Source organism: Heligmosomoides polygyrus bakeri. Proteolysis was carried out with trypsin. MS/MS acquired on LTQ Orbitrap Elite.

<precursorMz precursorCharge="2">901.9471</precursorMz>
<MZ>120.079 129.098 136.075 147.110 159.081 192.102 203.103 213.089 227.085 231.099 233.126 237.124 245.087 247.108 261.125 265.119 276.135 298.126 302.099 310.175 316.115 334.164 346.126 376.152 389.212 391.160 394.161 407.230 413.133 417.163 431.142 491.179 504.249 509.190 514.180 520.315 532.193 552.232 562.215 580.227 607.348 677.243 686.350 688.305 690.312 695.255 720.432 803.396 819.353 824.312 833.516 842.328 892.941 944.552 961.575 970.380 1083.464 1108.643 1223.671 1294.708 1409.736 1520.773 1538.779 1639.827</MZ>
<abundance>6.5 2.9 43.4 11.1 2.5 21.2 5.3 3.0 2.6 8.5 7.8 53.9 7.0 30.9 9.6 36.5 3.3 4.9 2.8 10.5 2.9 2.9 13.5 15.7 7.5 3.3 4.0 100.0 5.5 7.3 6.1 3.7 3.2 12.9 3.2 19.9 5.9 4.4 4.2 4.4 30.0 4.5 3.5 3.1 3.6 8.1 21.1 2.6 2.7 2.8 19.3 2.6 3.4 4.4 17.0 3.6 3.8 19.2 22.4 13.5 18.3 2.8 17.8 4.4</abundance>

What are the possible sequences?
  YTEDADFQLLSLPYK - secure, 99%

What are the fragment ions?
120.079: imm F
136.075: imm Y
203.103: int. TE-CO
213.089: int. TE-H2O
231.099: int. TE
237.124: a2
247.108: b2-H2O
261.125: int. PY
265.119: b2
276.135: int. FQ
302.099: int. DAD
310.175: y2
316.115: int. EDA
346.126: int. TED
376.152: b3-H2O
391.160: int. DFQ
394.161: b3
407.230: y3
417.163: int. TEDA
431.142: int. EDAD
491.179: b4-H2O
504.249: int. DFQL
509.190: b4
520.315: y4
552.232: a5
562.215: b5-H2O
580.227: b5
607.348: y5
677.243: b6-H2O
695.255: b6
720.432: y6
824.312: b7-H2O
833.516: y7
842.328: b7
892.941: prec-H2O 2+
944.552: y8-NH3
961.575: y8
970.380: b8
1083.464: b9
1108.643: y9
1223.671: y10
1294.708: y11
1409.736: y12
1520.773: y13-H2O
1538.779: y13
1639.827: y14

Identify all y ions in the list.
y2, y3, y4, y5, y6, y7, y8, y9, y10, y11, y12, y13 and y14.